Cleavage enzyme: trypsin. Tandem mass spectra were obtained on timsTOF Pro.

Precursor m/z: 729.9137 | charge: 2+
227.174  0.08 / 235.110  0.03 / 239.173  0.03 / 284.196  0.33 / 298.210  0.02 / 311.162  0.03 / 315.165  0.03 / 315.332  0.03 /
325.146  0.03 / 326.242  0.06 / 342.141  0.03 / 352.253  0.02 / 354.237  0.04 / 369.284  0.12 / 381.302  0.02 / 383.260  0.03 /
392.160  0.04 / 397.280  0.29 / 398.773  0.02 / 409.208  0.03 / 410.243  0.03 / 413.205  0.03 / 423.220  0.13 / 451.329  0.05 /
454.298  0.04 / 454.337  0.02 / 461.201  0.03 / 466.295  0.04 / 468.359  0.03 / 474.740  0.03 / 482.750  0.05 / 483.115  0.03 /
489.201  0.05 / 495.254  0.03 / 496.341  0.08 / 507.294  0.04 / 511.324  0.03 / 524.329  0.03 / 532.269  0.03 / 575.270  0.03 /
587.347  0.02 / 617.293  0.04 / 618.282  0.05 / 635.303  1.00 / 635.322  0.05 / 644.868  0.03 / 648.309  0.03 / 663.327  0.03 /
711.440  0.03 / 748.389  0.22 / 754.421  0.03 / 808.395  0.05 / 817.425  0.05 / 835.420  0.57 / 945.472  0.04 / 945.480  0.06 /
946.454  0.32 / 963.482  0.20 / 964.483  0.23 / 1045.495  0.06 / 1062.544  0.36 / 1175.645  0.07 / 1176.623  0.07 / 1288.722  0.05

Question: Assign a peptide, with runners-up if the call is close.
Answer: AVLLVQSLPDFEK
Conf.: 99%

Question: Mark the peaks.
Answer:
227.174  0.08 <internal LL> / 235.110  0.03 <none> / 239.173  0.03 <none> / 284.196  0.33 <b3> / 298.210  0.02 <none> / 311.162  0.03 <none> / 315.165  0.03 <internal VQS> / 315.332  0.03 <none> /
325.146  0.03 <none> / 326.242  0.06 <internal VLL> / 342.141  0.03 <none> / 352.253  0.02 <none> / 354.237  0.04 <none> / 369.284  0.12 <a4> / 381.302  0.02 <none> / 383.260  0.03 <none> /
392.160  0.04 <none> / 397.280  0.29 <b4> / 398.773  0.02 <none> / 409.208  0.03 <y7-H2O(2+)> / 410.243  0.03 <none> / 413.205  0.03 <internal SLPD> / 423.220  0.13 <y3> / 451.329  0.05 <none> /
454.298  0.04 <none> / 454.337  0.02 <none> / 461.201  0.03 <none> / 466.295  0.04 <none> / 468.359  0.03 <none> / 474.740  0.03 <none> / 482.750  0.05 <none> / 483.115  0.03 <none> /
489.201  0.05 <internal PDFE> / 495.254  0.03 <none> / 496.341  0.08 <b5> / 507.294  0.04 <none> / 511.324  0.03 <none> / 524.329  0.03 <none> / 532.269  0.03 <none> / 575.270  0.03 <none> /
587.347  0.02 <none> / 617.293  0.04 <y5-H2O> / 618.282  0.05 <y5-NH3> / 635.303  1.00 <y5> / 635.322  0.05 <none> / 644.868  0.03 <y11(2+)> / 648.309  0.03 <none> / 663.327  0.03 <none> /
711.440  0.03 <b7> / 748.389  0.22 <y6> / 754.421  0.03 <none> / 808.395  0.05 <none> / 817.425  0.05 <y7-H2O> / 835.420  0.57 <y7> / 945.472  0.04 <y8-H2O> / 945.480  0.06 <none> /
946.454  0.32 <y8-NH3> / 963.482  0.20 <y8> / 964.483  0.23 <y8 M+1> / 1045.495  0.06 <none> / 1062.544  0.36 <y9> / 1175.645  0.07 <y10> / 1176.623  0.07 <none> / 1288.722  0.05 <y11>

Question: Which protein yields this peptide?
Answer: Lanosterol synthase erg7 (erg7, Q10231), residues 459 to 471.